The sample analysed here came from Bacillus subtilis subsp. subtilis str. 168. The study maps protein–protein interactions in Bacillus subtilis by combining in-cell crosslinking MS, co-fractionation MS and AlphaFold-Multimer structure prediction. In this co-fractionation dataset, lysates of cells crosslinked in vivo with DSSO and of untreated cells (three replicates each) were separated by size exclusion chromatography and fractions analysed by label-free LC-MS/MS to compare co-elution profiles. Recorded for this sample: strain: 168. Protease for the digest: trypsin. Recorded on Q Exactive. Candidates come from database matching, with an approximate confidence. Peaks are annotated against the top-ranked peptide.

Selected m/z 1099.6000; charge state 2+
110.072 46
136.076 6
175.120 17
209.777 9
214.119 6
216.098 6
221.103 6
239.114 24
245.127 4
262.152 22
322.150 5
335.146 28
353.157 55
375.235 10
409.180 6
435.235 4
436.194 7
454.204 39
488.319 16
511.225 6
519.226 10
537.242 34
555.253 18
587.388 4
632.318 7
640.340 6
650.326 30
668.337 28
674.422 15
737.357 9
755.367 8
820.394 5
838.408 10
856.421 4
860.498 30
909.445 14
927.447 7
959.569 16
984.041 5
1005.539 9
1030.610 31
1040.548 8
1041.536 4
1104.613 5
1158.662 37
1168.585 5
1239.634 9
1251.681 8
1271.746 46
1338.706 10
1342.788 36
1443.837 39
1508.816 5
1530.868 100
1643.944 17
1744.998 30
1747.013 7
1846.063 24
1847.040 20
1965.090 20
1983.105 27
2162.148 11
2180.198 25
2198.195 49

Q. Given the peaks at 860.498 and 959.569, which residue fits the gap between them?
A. It works out to 99.071, which fits valine (V) (residue mass 99.068).

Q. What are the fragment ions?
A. 175.12 = y1 +R, 262.15 = y2 +S, 375.24 = y3 +I, 488.32 = y4 +L, 587.39 = y5 +V, 674.42 = y6 +S, 860.50 = y7 +W, 959.57 = y8 +V, 1030.61 = y9 +A, 1158.66 = y10 +Q, 1271.75 = y11 +L, 1342.79 = y12 +A, 1443.84 = y13 +T, 1530.87 = y14 +S, 1643.94 = y15 +L, 1745.00 = y16 +T, 1846.06 = y17 +T, 1983.11 = y18 +H, 216.10 = b2 +SQ, 353.16 = b3 +H, 454.20 = b4 +T, 555.25 = b5 +T, 668.34 = b6 +L, 755.37 = b7 +S, 856.42 = b8 +T, 927.45 = b9 +A, 1040.55 = b10 +L, 1168.59 = b11 +Q, 1239.63 = b12 +A, 1338.71 = b13 +V, 245.13 = y2-NH3, 1965.09 = y18-H2O, 335.15 = b3-H2O, 436.19 = b4-H2O, 537.24 = b5-H2O, 650.33 = b6-H2O, 737.36 = b7-H2O, 838.41 = b8-H2O, 909.45 = b9-H2O, 640.34 = a6, 2198.20 = precursor, 221.10 = HT-H2O internal, 239.11 = HT internal, 110.07 = H immonium

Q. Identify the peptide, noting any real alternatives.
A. SQHTTLSTALQAVWSVLISR
Chance of being right: 99%

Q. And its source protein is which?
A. Surfactin synthase subunit 3 (srfAC, Q08787), residues 249 to 268.

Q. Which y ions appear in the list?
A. y1, y2, y3, y4, y5, y6, y7, y8, y9, y10, y11, y12, y13, y14, y15, y16, y17 and y18.

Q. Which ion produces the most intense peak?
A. You are looking at y14 at m/z 1530.868, which corresponds to the last 14 residues (STALQAVWSVLISR), charge 1+.